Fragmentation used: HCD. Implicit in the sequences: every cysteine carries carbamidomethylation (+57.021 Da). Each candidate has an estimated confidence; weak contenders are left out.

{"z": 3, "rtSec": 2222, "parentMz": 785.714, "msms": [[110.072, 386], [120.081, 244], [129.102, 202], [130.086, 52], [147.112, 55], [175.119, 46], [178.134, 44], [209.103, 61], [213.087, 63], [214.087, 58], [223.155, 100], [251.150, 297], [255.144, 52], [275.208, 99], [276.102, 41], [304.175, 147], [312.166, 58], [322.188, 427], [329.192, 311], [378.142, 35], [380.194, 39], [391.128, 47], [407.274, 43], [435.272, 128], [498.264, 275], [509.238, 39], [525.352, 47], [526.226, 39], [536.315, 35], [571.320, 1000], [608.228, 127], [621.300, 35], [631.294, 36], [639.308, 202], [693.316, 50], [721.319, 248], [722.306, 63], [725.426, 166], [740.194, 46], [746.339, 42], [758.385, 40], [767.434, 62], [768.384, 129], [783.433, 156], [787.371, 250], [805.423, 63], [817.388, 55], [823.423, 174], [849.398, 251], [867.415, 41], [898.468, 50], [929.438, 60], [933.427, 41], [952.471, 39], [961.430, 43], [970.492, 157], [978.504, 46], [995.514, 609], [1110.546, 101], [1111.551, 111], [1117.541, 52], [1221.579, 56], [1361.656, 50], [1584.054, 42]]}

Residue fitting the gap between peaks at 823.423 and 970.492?
The distance between the peaks is 147.069, which fits the residue mass of phenylalanine (F), 147.068.

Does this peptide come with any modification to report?
Yes, modified as follows: oxidation on M10.

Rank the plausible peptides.
LAHLTGTEFM(ox)QDPDEEHLKK (99%)

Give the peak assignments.
- 995.51: y8
- 322.19: b3
- 110.07: imm. H
- 251.15: internal HL
- 498.26: y8 2+
- 721.32: internal PDEEHL
- 120.08: imm. F
- 129.10: y1-H2O
- 823.42: b8
- 970.49: b9
- 783.43: y6
- 304.18: b3-H2O
- 435.27: b4
- 608.23: internal PDEEH
- 1111.55: y9 13C
- 1110.55: y9
- 223.16: internal HL-CO
- 275.21: y2
- 213.09: internal DP
- 805.42: b8-H2O
- 209.10: internal AH
- 1221.58: y10-NH3
- 147.11: y1
- 1117.54: b10
- 130.09: y1-NH3
- 693.32: y11 2+
- 898.47: y7
- 391.13: internal M(ox)QD
- 525.35: y4
- 978.50: y8-NH3
- 407.27: a4
- 276.10: internal M(ox)Q
- 509.24: internal EEHL
- 952.47: b9-H2O
- 380.19: internal EHL
- 536.32: b5

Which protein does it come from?
PDZ and LIM domain protein 7 (PDLIM7, Q9NR12), residues 170 to 189.

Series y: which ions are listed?
y1, y2, y4, y6, y7, y8, y9 and y11.

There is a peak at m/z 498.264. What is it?
For m/z 498.264, the assignment is y8 2+: the last 8 residues (PDEEHLKK), charge 2+.

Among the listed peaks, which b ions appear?
b3, b4, b5, b8, b9 and b10.